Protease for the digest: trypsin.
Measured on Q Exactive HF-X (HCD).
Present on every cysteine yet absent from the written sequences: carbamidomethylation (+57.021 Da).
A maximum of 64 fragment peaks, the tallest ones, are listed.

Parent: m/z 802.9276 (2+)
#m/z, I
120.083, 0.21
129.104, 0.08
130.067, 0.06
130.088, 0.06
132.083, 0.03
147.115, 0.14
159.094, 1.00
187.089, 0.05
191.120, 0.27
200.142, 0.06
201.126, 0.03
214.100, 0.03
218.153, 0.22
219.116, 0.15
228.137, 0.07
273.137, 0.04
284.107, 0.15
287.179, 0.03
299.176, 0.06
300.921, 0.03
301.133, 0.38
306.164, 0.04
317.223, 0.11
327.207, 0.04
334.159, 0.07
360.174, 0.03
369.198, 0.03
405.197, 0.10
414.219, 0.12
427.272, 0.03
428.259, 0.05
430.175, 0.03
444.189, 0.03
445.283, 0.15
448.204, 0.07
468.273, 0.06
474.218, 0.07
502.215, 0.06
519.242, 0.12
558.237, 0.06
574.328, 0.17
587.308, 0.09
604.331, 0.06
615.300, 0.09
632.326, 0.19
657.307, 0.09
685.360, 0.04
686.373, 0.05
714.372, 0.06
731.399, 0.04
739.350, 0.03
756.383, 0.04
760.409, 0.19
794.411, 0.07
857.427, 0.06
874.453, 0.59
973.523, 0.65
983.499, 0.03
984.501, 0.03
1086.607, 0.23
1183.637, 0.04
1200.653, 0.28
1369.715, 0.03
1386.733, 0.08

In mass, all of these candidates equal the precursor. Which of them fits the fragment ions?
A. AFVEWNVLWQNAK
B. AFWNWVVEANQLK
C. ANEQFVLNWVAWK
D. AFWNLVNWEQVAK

D, which is AFWNLVNWEQVAK.

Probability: 0.99
Peak assignments: immonium W = 159.094 | y8 = 973.523 | y7 = 874.453 | int WN = 301.133 | y10 = 1200.653 | a2 = 191.120 | y9 = 1086.607 | y2 = 218.153 | immonium F = 120.083 | y6 = 760.409 | b5 = 632.326 | y5 = 574.328 | y4 = 445.283 | b2 = 219.116 | y1 = 147.115 | b4 = 519.242 | int WNL = 414.219 | y3 = 317.223 | b3 = 405.197 | b5-NH3 = 615.300 | y1-H2O = 129.104 | y11 = 1386.733 | p-NH3^2 = 794.411 | int FW = 334.159 | int FWN = 448.204 | int NL = 228.137 | y1-NH3 = 130.088 | y2-H2O = 200.142 | int NWEQ = 558.237 | int QVA = 299.176 | a5 = 604.331 | b4-NH3 = 502.215 | y7-NH3 = 857.427 | b6-NH3 = 714.372 | y4-NH3 = 428.259 | int WN-CO = 273.137 | int NLV = 327.207 | b6 = 731.399 | y11-NH3^2 = 685.360 | int FW-CO = 306.164 | y4-H2O = 427.272 | y2-NH3 = 201.126 | y11-NH3 = 1369.715 | int NWE = 430.175